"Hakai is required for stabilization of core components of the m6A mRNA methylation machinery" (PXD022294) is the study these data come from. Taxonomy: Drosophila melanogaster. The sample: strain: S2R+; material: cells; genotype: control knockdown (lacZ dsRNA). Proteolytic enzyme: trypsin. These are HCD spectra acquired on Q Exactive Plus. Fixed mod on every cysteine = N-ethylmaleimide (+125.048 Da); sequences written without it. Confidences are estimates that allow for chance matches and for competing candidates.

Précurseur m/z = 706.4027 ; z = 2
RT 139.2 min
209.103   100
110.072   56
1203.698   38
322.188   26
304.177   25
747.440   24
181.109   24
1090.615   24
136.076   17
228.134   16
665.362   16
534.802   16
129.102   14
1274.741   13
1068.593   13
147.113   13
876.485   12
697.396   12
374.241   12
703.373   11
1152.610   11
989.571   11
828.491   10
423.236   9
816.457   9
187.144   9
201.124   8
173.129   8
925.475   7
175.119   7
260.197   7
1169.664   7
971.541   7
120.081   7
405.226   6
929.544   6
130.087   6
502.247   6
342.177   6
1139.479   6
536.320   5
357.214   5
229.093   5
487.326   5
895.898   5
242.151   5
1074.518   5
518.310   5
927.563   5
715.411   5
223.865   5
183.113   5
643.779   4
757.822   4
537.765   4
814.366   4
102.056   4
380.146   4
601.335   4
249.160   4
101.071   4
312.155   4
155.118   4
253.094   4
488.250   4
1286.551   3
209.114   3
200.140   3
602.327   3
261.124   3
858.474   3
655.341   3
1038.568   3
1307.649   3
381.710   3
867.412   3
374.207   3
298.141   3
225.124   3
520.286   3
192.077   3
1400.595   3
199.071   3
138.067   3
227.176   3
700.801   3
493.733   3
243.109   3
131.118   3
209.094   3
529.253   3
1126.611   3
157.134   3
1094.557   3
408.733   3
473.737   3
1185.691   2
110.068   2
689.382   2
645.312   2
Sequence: HAITIEPYLNIK
Conf.: very strong
Modified residues: none | Calculated monoisotopic mass: 1410.7871 Da | Error: +2.7 ppm | Share of listed intensity explained: 65% | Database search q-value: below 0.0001 | Observed mass: 1410.791 Da | Residues whose order the peaks leave open: none
Marked peaks: 102.056 -> imm. E, 110.072 -> imm. H, 129.102 -> y1-H2O, 130.087 -> y1-NH3, 136.076 -> imm. Y, 147.113 -> y1, 181.109 -> a2, 200.140 -> internal LN-CO, 209.103 -> b2, 228.134 -> internal LN, 260.197 -> y2, 261.124 -> internal PY, 304.177 -> b3-H2O, 322.188 -> b3, 357.214 -> y3-NH3, 374.207 -> internal PYL, 374.241 -> y3, 381.710 -> b7 2+, 405.226 -> b4-H2O, 423.236 -> b4, 487.326 -> y4, 488.250 -> internal PYLN, 518.310 -> b5-H2O, 536.320 -> b5, 601.335 -> internal PYLNI, 665.362 -> b6, 697.396 -> precursor-H2O 2+, 747.440 -> y6, 858.474 -> y7-H2O, 876.485 -> y7, 925.475 -> b8, 989.571 -> y8, 1038.568 -> b9, 1090.615 -> y9, 1152.610 -> b10, 1185.691 -> y10-H2O, 1203.698 -> y10, 1274.741 -> y11
Probably mixed in: LQNQVILQELGR (2+, m/z 705.91): 175.119 -> y1, 242.151 -> b2, 602.327 -> y5, 715.411 -> y6, 828.491 -> y7, 927.563 -> y8, 1169.664 -> y10